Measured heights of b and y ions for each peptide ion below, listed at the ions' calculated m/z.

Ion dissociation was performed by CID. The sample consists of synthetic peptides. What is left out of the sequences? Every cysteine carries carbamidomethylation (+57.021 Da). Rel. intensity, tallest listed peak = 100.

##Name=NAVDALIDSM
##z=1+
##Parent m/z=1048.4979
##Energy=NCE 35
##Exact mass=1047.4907
MZ           int          ion
--------------------------------------
352.117      2            y3
400.183      4            b4
465.201      2            y4
471.220      11           b5
578.285      11           y5
584.304      80           b6
649.323      8            y6
697.388      100          b7
764.349      15           y7
812.415      59           b8
863.418      10           y8
899.447      100          b9
934.455      1            y9
END

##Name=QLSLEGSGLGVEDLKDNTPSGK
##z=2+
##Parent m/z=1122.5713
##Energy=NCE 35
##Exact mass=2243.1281
MZ           int          ion
--------------------------------------
388.219      30           y4
489.267      11           y5
571.309      7            b5
603.310      41           y6
628.330      4            b6
651.830      2            y12++
680.341      9            y13++
715.362      9            b7
718.337      39           y7
736.883      17           y14++
765.394      11           y15++
772.384      7            b8
808.910      9            y16++
821.420      4            b16++
837.421      54           y17++
846.432      28           y8
878.442      4            b17++
885.468      7            b9
901.942      17           y18++
942.489      13           b10
958.484      22           y19++
959.516      100          y9
977.492      7            b19++
1002.000     17           y20++
1021.008     7            b20++
1041.557     13           b11
1049.519     13           b21++
1058.542     28           y21++
1074.543     46           y10
1170.600     4            b12
1203.585     37           y11
1285.627     22           b13
1302.654     11           y12
1359.675     46           y13
1398.711     4            b14
1472.759     13           y14
1526.806     4            b15
1529.781     20           y15
1616.813     7            y16
1641.833     7            b16
1673.834     33           y17
1755.876     4            b17
1802.877     4            y18
1856.924     7            b18
END

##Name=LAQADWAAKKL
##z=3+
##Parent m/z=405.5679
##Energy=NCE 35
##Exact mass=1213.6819
MZ           int          ion
--------------------------------------
132.102      2            y1
185.128      21           b2
260.197      1            y2
313.187      15           b3
358.726      16           y6++
384.224      4            b4
388.292      5            y3
416.240      4            y7++
451.758      28           y8++
459.329      5            y4
478.253      4            b9++
499.251      5            b5
515.788      100          y9++
530.366      3            y5
542.301      5            b10++
551.306      53           y10++
716.445      2            y6
END

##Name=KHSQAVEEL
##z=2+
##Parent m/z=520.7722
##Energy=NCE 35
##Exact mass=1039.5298
MZ           int          ion
--------------------------------------
241.130      4            b4++
261.145      9            y2
266.161      6            b2
326.182      2            b6++
353.193      4            b3
390.187      15           y3
455.225      100          b8++
456.725      3            y8++
481.252      7            b4
489.255      16           y4
552.289      5            b5
560.293      4            y5
651.357      33           b6
688.351      5            y6
775.383      9            y7
780.400      35           b7
909.442      8            b8
END

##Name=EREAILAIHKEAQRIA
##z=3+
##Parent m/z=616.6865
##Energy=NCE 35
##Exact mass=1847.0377
MZ           int          ion
--------------------------------------
286.151      2            b2
356.703      1            b6++
359.240      3            y3
392.222      3            b7++
408.240      7            y7++
415.194      2            b3
448.764      2            b8++
476.770      21           y8++
486.231      3            b4
487.299      7            y4
517.293      20           b9++
533.312      8            y9++
558.336      25           y5
568.830      7            y10++
581.341      100          b10++
599.315      22           b5
625.372      1            y11++
645.862      11           b11++
681.380      5            b12++
687.378      49           y6
712.399      5            b6
717.433      3            y13++
745.410      2            b13++
781.954      7            y14++
783.436      31           b7
815.473      49           y7
823.460      3            b14++
860.005      1            y15++
880.002      7            b15++
896.520      38           b8
952.532      9            y8
1033.579     6            b9
1065.616     1            y9
END

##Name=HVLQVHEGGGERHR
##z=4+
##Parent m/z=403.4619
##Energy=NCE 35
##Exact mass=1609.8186
MZ           int          ion
--------------------------------------
175.119      21           y1
234.643      7            y3++
237.135      25           b2
237.793      3            y6+++
239.642      2            b4++
312.178      3            y2
345.501      47           y9+++
350.219      3            b3
356.186      1            y6++
357.706      31           b6++
378.523      8            y10+++
384.697      67           y7++
421.210      3            y11+++
422.227      15           b7++
433.890      7            b12+++
449.218      55           y8++
450.738      3            b8++
458.904      100          y12+++
468.279      3            y3
478.277      16           b4
479.249      50           b9++
491.927      47           y13+++
507.759      2            b10++
517.747      53           y9++
567.282      19           y10++
572.281      7            b11++
577.346      20           b5
631.311      18           y11++
650.331      11           b12++
687.853      2            y12++
END

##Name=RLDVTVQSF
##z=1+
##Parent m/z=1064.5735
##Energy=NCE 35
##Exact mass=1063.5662
MZ           int          ion
--------------------------------------
381.177      1            y3
385.219      100          b3
480.245      3            y4
484.288      29           b4
581.293      2            y5
585.336      13           b5
684.404      35           b6
795.388      33           y7
812.462      44           b7
899.495      82           b8
908.472      3            y8
END

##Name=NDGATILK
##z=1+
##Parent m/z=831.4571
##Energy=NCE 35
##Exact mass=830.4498
MZ           int          ion
--------------------------------------
260.197      4            y2
287.099      3            b3
358.136      4            b4
373.281      8            y3
459.183      10           b5
474.329      12           y4
545.366      3            y5
572.267      16           b6
602.387      100          y6
685.352      11           b7
717.414      6            y7
END

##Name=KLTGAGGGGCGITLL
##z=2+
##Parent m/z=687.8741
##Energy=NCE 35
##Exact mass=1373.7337
MZ           int          ion
--------------------------------------
242.186      3            b2
245.186      7            y2
343.234      5            b3
346.234      12           y3
400.255      3            b4
459.318      1            y4
471.293      14           b5
515.261      3            b12++
516.339      3            y5
528.314      7            b6
565.785      32           b13++
585.336      5            b7
622.327      100          b14++
642.357      5            b8
676.370      3            y6
699.378      3            b9
733.391      1            y7
790.413      1            y8
847.434      3            y9
859.409      8            b10
904.456      11           y10
916.431      3            b11
1029.515     64           b12
1032.514     8            y12
1130.562     30           b13
1133.562     5            y13
END